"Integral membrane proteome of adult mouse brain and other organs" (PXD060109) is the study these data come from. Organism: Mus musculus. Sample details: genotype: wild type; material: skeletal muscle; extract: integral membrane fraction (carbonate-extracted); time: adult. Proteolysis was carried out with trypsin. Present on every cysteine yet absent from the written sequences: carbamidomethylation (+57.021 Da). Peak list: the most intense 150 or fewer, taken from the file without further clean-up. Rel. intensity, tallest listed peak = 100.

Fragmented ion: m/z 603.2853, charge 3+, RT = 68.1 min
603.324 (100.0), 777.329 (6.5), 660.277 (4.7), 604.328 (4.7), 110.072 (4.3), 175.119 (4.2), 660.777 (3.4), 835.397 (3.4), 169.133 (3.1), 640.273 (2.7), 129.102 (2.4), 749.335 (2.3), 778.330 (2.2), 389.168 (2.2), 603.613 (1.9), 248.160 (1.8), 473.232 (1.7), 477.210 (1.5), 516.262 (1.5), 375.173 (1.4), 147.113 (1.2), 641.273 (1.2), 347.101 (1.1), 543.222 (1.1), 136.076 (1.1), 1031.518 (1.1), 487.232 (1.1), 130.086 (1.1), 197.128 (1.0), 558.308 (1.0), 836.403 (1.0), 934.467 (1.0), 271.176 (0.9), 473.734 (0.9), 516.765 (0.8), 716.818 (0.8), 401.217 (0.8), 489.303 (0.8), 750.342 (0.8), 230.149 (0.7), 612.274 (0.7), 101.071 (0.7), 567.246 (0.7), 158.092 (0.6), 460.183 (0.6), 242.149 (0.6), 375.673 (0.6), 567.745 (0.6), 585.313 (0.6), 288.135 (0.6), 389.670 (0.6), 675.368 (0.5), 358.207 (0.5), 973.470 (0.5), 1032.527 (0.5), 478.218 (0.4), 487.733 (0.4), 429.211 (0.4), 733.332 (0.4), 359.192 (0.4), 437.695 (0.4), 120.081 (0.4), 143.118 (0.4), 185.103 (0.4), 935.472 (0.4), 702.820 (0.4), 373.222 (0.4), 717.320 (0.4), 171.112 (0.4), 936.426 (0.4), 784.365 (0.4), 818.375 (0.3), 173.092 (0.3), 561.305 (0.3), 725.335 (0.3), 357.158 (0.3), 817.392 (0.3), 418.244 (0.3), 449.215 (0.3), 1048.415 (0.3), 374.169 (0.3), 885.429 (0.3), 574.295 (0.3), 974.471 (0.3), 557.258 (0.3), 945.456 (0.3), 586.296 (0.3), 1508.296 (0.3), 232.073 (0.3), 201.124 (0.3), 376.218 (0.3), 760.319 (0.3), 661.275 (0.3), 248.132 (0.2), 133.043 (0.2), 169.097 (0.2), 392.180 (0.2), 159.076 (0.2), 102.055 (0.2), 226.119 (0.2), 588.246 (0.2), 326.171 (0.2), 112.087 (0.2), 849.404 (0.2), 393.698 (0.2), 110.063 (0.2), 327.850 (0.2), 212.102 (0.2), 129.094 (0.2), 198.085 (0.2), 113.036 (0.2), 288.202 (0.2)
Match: (+27.99)-RYEYHPVCADLQTK [85%] or something else [15%]
Chemical formula: C79H118N22O25S
Mass error: -1.0 ppm
Intensity explained: 35%
Residues whose order the peaks leave open: Y2-E3, A9-D10
Interpreted peaks: 147.113: y1+; 248.160: y2+; 376.218: y3+; 489.303: y4+; 675.368: y6+; 835.397: y7+; 934.467: y8+; 1031.518: y9+; 516.262: y9++; 185.103: b1+; 477.210: b3+; 640.273: b4+; 777.329: b5+; 389.168: b5++; 437.695: b6++; 487.232: b7++; 567.246: b8++; 660.277: b10++; 716.818: b11++; 129.102: y1-H2O+; 130.086: y1-NH3+; 230.149: y2-H2O+; 358.207: y3-H2O+; 359.192: y3-NH3+; 817.392: y7-H2O+; 818.375: y7-NH3+; 460.183: b3-NH3+; 449.215: a3+; 612.274: a4+; 749.335: a5+; 169.133: int PV-CO; 197.128: int PV; 232.073: int CA; 242.149: int LQ; 347.101: int CAD; 357.158: int PVC; 543.222: int PVCAD; 101.071: imm(Q); 102.055: imm(E); 110.072: imm(H); 112.087: imm(R-NH3); 133.043: imm(C(cam)); 136.076: imm(Y); 389.670: b5++ isotope; 478.218: b3+ isotope; 487.733: b7++ isotope; 516.765: y9++ isotope; 567.745: b8++ isotope; 641.273: b4+ isotope; 660.777: b10++ isotope; 661.275: b10++ 2nd isotope; 717.320: b11++ isotope; 750.342: a5+ isotope; 778.330: b5+ isotope; 836.403: y7+ isotope; 935.472: y8+ isotope; 1032.527: y9+ isotope